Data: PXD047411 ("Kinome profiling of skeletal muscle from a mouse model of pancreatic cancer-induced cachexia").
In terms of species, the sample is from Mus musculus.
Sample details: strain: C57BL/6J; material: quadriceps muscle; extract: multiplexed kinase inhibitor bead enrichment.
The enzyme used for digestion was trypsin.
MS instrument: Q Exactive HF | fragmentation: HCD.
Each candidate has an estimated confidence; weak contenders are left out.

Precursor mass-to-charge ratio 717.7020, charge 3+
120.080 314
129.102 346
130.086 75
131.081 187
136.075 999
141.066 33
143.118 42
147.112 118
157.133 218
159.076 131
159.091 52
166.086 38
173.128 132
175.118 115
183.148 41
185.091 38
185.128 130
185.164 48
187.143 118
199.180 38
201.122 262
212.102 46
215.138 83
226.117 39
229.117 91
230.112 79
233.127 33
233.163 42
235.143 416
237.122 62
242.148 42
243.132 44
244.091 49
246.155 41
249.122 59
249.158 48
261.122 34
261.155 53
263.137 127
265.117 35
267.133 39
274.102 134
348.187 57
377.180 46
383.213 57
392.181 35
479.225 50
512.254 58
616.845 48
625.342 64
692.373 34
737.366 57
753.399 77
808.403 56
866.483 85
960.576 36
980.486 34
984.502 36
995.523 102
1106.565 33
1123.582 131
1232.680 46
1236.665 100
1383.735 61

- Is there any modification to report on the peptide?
  No.

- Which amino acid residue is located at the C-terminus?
  Arginine, i.e. R.

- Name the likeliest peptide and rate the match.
  #1 YVEFTQFLQELQLEHAR (high)

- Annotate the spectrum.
  Imm-Y (136.08); a2+ (235.14); Imm-F (120.08); internal-VE-CO (201.12); y9+ (1123.58); b2+ (263.14); y1+ (175.12); y8+ (995.52); y10+ (1236.67); internal-VE (229.12); y7+ (866.48); internal-EL-CO (215.14); internal-TQ (230.11); y6+ (753.40); y5+ (625.34); y11+ (1383.74); internal-FT (249.12); y4+ (512.25); y3+ (383.21); internal-FTQ (377.18); internal-TQ-H2O (212.10); internal-EL (243.13); internal-LQ (242.15); y2+ (246.16); b3+ (392.18); y11++ (692.37); y9-NH3+ (1106.57)

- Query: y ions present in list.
  y1, y2, y3, y4, y5, y6, y7, y8, y9, y10 and y11.

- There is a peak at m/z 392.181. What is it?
  m/z 392.181 represents b3+, namely the first 3 residues (YVE), charge 1+.